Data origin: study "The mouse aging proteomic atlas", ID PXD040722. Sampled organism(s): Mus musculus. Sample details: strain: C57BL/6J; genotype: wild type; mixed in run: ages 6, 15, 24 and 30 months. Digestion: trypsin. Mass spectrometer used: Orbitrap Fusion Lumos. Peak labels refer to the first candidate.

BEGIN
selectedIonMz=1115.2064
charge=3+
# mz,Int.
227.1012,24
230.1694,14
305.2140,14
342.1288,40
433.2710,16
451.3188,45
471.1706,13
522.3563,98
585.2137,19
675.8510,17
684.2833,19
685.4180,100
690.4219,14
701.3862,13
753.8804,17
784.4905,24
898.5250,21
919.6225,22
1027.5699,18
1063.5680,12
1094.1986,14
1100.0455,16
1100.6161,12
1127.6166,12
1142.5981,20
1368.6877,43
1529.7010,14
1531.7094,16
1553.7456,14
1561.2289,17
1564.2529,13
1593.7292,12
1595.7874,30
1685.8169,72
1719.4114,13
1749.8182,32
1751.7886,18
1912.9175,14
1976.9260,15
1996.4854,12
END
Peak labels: 227.10 EP internal | 305.21 whole tag | 342.13 EDP internal | 433.27 b1 | 451.32 y1 | 471.17 EDPE internal | 522.36 y2 | 585.21 PEDEN internal | 675.85 y9-H2O(2+) | 684.28 PEDENV internal | 685.42 y3 | 690.42 a3 | 701.39 b3-NH3 | 784.49 y4 | 898.53 y5 | 1027.57 y6 | 1127.62 b7-CH4SO | 1142.60 y7 | 1368.69 y9 | 1685.82 b11-CH4SO | 1749.82 b11
What it could be:
- (+304.21)-QREPTM(+15.99)QWQEDPEPEDENVYAK(+304.21), 99%
Mods: a TMTpro tag on the N-terminus, oxidation on M6 and a TMTpro tag on K22
Elemental formula: C132[13C]14H221N33[15N]4O50S
Calculated mass: 3342.5960 Da
Precursor error: +0.4 ppm
Intensity explained: 70%
Cleavages seen: 10 of 21
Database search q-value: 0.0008
From protein: NADH dehydrogenase [ubiquinone] 1 beta subcomplex subunit 11, mitochondrial (Ndufb11, O09111)
Location: 46-67
Taxon: Mus musculus
Residues whose order the peaks leave open: R2-D11, P12-E13, P14-E15